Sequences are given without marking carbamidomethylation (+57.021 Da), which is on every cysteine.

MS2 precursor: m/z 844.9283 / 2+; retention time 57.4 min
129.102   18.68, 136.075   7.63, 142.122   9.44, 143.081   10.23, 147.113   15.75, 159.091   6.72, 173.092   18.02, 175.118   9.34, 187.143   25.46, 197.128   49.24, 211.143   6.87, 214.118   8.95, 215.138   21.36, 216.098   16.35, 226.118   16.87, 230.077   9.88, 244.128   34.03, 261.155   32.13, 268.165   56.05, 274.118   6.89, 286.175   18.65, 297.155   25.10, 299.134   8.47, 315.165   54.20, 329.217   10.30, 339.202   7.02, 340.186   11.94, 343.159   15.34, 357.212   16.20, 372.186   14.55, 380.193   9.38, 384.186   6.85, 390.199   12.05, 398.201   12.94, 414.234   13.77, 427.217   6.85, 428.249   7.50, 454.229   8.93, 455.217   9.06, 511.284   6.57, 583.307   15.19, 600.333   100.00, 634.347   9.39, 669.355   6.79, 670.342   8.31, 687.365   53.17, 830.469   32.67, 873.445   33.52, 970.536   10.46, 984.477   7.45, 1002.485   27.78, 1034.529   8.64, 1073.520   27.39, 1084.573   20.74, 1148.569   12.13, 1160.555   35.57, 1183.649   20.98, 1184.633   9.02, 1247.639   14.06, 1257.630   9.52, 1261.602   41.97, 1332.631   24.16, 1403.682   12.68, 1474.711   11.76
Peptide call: ITAAATSAEWSPLENK
How sure: very strong
PTMs: none; Elemental formula: C74H117N19O26; Calculated monoisotopic mass: 1687.8417 Da; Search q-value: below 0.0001; Neutral mass: 1687.842 Da
Peak labels:
129.102   18.68 = y1-H2O, 136.075   7.63 = ?, 142.122   9.44 = ?, 143.081   10.23 = int(AA), 147.113   15.75 = y1, 159.091   6.72 = W immonium, 173.092   18.02 = int(TA), 175.118   9.34 = ?, 187.143   25.46 = a2, 197.128   49.24 = b2-H2O, 211.143   6.87 = int(PL), 214.118   8.95 = int(AAA), 215.138   21.36 = b2, 216.098   16.35 = ?, 226.118   16.87 = ?, 230.077   9.88 = ?, 244.128   34.03 = y2-NH3, 261.155   32.13 = y2, 268.165   56.05 = b3-H2O, 274.118   6.89 = int(WS), 286.175   18.65 = b3, 297.155   25.10 = ?, 299.134   8.47 = ?, 315.165   54.20 = int(TAAA), 329.217   10.30 = a4, 339.202   7.02 = b4-H2O, 340.186   11.94 = int(PLE), 343.159   15.34 = ?, 357.212   16.20 = b4, 372.186   14.55 = y3-H2O, 380.193   9.38 = ?, 384.186   6.85 = ?, 390.199   12.05 = y3, 398.201   12.94 = ?, 414.234   13.77 = ?, 427.217   6.85 = int(SPLE), 428.249   7.50 = b5, 454.229   8.93 = int(PLEN), 455.217   9.06 = ?, 511.284   6.57 = b6-H2O, 583.307   15.19 = y5-NH3, 600.333   100.00 = y5, 634.347   9.39 = ?, 669.355   6.79 = b8-H2O, 670.342   8.31 = y6-NH3, 687.365   53.17 = b8, 830.469   32.67 = ?, 873.445   33.52 = y7, 970.536   10.46 = ?, 984.477   7.45 = b10-H2O, 1002.485   27.78 = b10, 1034.529   8.64 = ?, 1073.520   27.39 = y9, 1084.573   20.74 = ?, 1148.569   12.13 = ?, 1160.555   35.57 = y10, 1183.649   20.98 = ?, 1184.633   9.02 = ?, 1247.639   14.06 = ?, 1257.630   9.52 = ?, 1261.602   41.97 = y11, 1332.631   24.16 = y12, 1403.682   12.68 = y13, 1474.711   11.76 = y14
Probably mixed in: GDGLVVNGM(ox)PVSLSATR, 2+, precursor 844.93. Ions: 175.12 = y1 | 230.08 = b3 | 343.16 = b4 | 634.35 = y6 | 830.47 = y8 | 1034.53 = y10 | 1148.57 = y11 | 1247.64 = y12

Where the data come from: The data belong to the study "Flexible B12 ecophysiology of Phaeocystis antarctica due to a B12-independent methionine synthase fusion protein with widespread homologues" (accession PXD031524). Sampled organism(s): Phaeocystis antarctica. Enzyme used for proteolysis: trypsin. The measurements were made on Q Exactive.